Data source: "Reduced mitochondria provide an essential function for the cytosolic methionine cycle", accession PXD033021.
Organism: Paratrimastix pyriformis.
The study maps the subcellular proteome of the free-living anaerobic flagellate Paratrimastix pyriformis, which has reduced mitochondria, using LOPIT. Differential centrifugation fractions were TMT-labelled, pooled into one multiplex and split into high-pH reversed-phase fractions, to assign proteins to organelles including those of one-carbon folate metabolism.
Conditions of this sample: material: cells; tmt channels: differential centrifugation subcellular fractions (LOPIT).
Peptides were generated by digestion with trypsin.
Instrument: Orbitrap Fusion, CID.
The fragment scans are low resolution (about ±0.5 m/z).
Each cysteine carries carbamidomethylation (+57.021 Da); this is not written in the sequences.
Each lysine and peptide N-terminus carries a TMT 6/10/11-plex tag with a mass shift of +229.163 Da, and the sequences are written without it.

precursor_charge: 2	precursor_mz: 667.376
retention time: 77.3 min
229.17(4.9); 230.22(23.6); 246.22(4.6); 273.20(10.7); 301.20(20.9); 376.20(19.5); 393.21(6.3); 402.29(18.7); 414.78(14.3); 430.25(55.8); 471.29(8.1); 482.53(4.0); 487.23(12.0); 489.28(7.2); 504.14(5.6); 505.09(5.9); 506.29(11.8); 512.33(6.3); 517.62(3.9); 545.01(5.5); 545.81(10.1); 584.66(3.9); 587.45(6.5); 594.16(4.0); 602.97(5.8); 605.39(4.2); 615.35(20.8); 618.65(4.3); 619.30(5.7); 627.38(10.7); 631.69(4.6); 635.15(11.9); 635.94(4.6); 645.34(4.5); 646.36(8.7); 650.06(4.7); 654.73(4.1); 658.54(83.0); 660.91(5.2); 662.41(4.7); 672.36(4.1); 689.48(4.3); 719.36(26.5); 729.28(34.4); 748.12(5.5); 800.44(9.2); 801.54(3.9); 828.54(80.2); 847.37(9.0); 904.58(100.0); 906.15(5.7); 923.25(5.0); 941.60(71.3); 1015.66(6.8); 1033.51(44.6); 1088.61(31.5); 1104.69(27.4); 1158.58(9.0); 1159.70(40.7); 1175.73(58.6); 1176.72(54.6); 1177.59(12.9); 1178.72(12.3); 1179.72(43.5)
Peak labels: {"y2": 246.22, "y3": 393.21, "y4": 506.29, "y5": 605.39, "y6": 662.41, "y7": 719.36, "y8": 847.37, "y9": 904.58, "y10": 1033.51, "b1": 301.20, "b2": 430.25, "b3": 487.23, "b4": 615.35, "b5": 672.36, "b6": 729.28, "b7": 828.54, "b8": 941.60, "b9": 1088.61, "b10": 1159.70, "y2-NH3": 229.17, "y3-NH3": 376.20, "y4-NH3": 489.28, "y6-NH3": 645.34, "y10-H2O": 1015.66, "a1": 273.20, "a2": 402.29, "a7": 800.44, "prec-H2O^2": 658.54}
Best candidate: AEGQGGVLFAR (very strong)
Modifications: only the fixed ones
Chemical formula: C56[13C]4H97N16[15N]O17
Theoretical neutral mass: 1332.7353 Da
Share of listed intensity explained: 64%
Species: Paratrimastix pyriformis
Precursor neutral mass: 1332.737 Da